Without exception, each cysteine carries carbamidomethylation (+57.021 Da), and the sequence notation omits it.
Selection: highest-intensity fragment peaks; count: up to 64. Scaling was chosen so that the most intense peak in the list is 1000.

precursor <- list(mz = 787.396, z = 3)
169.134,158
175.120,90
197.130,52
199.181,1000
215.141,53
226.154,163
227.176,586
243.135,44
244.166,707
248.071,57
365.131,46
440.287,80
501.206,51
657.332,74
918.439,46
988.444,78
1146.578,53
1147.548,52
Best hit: IIVAEDHADHIDLNFGCPVPK, 0.90
Elemental formula: C105H162N28O32S
Monoisotopic mass: 2359.1631 Da
Backbone bonds with an ion: 6 of 20
Order not fixed by the main ion series: V3-I11, D12-L13, N14-F15, G16-C17, P18-V19, P20-K21
Explained peaks:
m/z 169.134: internal PV-CO
m/z 197.130: internal PV
m/z 199.181: a2
m/z 226.154: y2-H2O
m/z 227.176: b2
m/z 244.166: y2
m/z 365.131: internal FGC
m/z 440.287: y4
m/z 657.332: y6
m/z 918.439: y8
m/z 1146.578: y10

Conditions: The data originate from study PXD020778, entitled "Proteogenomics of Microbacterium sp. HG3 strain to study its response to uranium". The sample comes from Microbacterium sp. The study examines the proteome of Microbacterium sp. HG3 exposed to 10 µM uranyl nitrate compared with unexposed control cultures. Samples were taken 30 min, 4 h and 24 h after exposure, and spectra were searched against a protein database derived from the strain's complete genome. Experimental condition: strain: HG3. The enzyme used for digestion was trypsin. The peptides were measured on Q Exactive HF.